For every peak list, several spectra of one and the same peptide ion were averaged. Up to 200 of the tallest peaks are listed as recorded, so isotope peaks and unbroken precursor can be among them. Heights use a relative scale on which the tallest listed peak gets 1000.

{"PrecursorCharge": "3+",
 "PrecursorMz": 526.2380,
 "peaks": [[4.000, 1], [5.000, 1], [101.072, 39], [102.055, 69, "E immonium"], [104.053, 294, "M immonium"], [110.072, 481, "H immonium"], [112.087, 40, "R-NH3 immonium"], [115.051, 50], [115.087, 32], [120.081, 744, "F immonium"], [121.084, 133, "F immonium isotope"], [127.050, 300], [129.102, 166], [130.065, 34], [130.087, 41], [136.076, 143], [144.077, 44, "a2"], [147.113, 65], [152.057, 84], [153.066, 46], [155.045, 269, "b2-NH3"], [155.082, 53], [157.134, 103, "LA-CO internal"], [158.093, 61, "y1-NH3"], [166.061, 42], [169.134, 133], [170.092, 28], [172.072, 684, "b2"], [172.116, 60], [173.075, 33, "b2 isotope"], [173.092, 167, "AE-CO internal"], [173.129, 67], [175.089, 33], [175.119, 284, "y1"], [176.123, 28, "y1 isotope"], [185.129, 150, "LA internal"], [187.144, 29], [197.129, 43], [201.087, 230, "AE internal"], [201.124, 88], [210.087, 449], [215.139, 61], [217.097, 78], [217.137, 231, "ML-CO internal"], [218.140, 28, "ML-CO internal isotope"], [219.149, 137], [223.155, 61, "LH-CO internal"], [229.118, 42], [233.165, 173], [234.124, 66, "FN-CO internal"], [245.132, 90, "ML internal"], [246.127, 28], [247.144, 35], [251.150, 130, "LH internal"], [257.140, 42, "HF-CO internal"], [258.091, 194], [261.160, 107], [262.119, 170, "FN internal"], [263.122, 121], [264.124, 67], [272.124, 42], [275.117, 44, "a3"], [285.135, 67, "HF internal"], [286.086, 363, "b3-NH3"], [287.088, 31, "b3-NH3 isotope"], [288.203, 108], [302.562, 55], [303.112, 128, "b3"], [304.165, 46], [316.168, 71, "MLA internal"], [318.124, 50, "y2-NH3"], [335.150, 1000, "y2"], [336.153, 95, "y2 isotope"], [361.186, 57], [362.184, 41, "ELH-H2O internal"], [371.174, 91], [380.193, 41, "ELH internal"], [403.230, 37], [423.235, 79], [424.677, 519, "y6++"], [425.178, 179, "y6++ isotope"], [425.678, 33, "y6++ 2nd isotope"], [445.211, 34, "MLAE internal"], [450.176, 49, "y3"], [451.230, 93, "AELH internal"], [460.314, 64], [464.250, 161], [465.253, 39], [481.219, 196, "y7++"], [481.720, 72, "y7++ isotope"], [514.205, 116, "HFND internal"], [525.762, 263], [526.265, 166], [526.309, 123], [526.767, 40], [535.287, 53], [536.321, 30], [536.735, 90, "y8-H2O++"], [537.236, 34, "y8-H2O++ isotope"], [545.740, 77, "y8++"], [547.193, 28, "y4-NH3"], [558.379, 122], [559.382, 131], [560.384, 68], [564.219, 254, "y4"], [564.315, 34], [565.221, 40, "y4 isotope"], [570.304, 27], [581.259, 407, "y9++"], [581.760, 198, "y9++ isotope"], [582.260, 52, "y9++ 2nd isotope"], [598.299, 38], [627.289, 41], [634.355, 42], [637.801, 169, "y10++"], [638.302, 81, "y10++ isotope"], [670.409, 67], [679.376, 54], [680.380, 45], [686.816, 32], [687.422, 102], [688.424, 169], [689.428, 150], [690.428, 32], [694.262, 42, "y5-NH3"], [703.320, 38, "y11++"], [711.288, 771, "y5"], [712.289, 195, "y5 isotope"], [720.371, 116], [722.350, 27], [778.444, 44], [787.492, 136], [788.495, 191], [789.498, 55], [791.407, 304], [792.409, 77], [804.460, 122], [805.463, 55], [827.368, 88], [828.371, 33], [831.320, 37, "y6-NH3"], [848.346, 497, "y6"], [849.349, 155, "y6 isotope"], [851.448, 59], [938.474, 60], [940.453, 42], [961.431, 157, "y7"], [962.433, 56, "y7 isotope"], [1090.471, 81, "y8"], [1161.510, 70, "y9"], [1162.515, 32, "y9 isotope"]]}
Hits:
- GNMLAELHFNDC[Carbamidomethyl]R	firm, 99%
Mods: carbamidomethylation on C12; Chemical formula: C65H101N21O21S2; Calculated monoisotopic mass: 1575.6922 Da; Matched intensity: 62%

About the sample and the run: The sample under study is from Escherichia coli. How were the ions fragmented? By HCD.